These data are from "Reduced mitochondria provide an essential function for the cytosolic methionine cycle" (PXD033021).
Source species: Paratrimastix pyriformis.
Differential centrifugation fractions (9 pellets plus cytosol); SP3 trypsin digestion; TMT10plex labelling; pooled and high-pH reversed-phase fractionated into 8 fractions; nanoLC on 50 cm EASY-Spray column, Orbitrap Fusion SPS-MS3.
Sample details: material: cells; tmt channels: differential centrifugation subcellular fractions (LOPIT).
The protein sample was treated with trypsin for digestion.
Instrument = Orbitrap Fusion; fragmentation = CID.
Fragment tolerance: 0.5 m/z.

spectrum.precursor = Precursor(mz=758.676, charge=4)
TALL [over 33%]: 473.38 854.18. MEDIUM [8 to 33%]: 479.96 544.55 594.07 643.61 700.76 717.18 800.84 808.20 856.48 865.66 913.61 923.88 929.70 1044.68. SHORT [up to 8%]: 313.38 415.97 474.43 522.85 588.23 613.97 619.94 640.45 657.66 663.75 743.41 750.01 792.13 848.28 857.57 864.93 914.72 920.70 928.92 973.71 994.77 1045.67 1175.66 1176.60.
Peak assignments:
y2 +PK[+229.1629]	473.38
y3^2 +K[+229.1629]	415.97
y4^2 +Q	479.96
y5^2 +E	544.55
y6^2 +V	594.07
y8^2 +NV	700.76
y10^2 +SI	800.84
y12^3 +QE	619.94
y13^2 +M	994.77
b5	743.41
b6 +I	856.48
b7 +G	913.61
b8 +M	1044.68
b9 +M	1175.66
b11^2 +QE	717.18
b15^2	923.88
b13-H2O^2	808.20
y7^2 or b10-H2O^2	643.61
y2+i	474.43
b6+i	857.57
b8+i	1045.67
b9+i	1176.60
What it could be: {"[+229.1629]-AVLDDIGMMQESINVVEQK[+229.1629]PK[+229.1629]": 0.99}
Monoisotopic mass: 3030.6702 Da; Intensity explained: 58%; Cleavages seen: 12 of 20; Precursor neutral mass: 3030.675 Da; Order not shown by the fragments: A1-D5, Q10-E11, S12-I13, N14-V15, P20-K21